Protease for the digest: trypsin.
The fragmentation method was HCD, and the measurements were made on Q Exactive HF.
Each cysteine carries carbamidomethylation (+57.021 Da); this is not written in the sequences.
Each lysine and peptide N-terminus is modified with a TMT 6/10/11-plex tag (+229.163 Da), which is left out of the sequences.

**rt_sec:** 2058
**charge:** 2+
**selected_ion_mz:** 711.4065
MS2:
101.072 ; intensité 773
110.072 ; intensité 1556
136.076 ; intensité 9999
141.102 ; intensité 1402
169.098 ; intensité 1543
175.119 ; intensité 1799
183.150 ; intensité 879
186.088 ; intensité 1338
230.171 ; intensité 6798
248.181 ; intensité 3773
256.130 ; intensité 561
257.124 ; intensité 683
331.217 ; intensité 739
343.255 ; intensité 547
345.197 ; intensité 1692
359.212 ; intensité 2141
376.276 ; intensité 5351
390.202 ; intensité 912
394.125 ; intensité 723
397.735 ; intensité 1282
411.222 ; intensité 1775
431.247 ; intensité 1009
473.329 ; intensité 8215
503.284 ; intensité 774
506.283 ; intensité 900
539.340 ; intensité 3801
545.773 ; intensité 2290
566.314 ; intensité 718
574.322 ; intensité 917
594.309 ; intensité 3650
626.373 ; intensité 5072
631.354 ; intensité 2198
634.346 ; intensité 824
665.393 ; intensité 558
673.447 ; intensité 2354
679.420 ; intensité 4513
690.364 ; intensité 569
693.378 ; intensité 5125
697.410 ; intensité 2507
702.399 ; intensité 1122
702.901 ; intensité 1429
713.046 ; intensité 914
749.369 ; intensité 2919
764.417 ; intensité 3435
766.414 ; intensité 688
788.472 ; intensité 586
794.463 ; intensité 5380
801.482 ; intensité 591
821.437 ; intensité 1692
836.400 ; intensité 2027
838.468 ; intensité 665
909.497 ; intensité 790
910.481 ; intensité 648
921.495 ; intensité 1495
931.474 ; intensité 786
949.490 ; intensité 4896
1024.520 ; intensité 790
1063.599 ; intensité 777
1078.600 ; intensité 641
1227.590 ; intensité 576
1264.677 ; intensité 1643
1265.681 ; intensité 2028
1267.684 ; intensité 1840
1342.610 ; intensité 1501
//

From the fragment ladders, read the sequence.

Precursor at m/z 711.4065 and 2+, hence neutral mass 1420.798 Da.

y ions, from the C-terminus, starting at water plus a proton (19.018):
y1 376.276: +357.258 = K(+229.16)
y2 473.329: +97.053 = P
y4 673.447: +200.118 = a gap consistent with L/I + S, or T + V
y5 788.472: +115.025 = D
y7 1063.599: +275.127 = a gap consistent with F + Q
Step from the final y ion to the whole peptide (MH+): 358.21 = E with the terminal +229.16

The b series goes from the N-terminus, and its starting value is a proton (1.007):
b1 359.212: +358.205 = E with the terminal +229.16
b2 506.283: +147.071 = F
b3 634.346: +128.063 = Q
b4 749.369: +115.023 = D
b5 836.400: +87.031 = S
b6 949.490: +113.090 = L/I
From the end of the b ladder to the whole peptide (MH+, less water): 454.31 = a gap consistent with K(+229.16) + P

It matches EFQDSIPK, which is 1420.797 Da by calculation. Note that the steps do not separate L from I.

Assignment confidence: very high, 99%
Identified fragments: 101.072 [Q immonium], 230.171 [intact tag], 331.217 [a1], 359.212 [b1], 376.276 [y1], 473.329 [y2], 506.283 [b2], 634.346 [b3], 673.447 [y4], 702.399 [prec-18^2+], 702.901 [prec-18^2+ M+1], 749.369 [b4], 788.472 [y5], 836.400 [b5], 921.495 [a6], 931.474 [b6-18], 949.490 [b6], 1063.599 [y7]